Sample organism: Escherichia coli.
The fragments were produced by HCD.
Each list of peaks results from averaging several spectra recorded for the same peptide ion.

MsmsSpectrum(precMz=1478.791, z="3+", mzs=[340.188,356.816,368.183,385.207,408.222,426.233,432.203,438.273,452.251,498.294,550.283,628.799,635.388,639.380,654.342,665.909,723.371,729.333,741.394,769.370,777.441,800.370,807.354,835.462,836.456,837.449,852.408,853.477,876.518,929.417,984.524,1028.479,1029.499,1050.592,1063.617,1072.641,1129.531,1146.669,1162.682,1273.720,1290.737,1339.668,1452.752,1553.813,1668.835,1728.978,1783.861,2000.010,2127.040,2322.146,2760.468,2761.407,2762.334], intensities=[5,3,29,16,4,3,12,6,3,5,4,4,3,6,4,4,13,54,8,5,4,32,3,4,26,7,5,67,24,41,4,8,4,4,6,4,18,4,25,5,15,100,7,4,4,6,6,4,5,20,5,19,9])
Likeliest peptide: GVARDVAVLNQLPLVEPEIVPVGATIDDTLPITVEAPEAC(cam)PR (0.90)
Mods: carbamidomethylation on C40
Calculated mass: 4433.3516 Da
Residues the ladder does not order: G1-N10, Q11-E16, P17-V20, P21-I26, P31-I32, P37-A39, C40-R42
Peak identities:
340.188 PEI internal
385.207 DVAV internal
426.233 PVGAT internal
432.203 y3
498.294 b10^2
729.333 y6
800.370 y7
929.417 y8
1028.479 y9
1029.499 y9 13C
1129.531 y10
1146.669 b22-17^2
1339.668 y12
1452.752 y13
1553.813 y14
1668.835 y15
1783.861 y16
2322.146 y22
2760.468 y26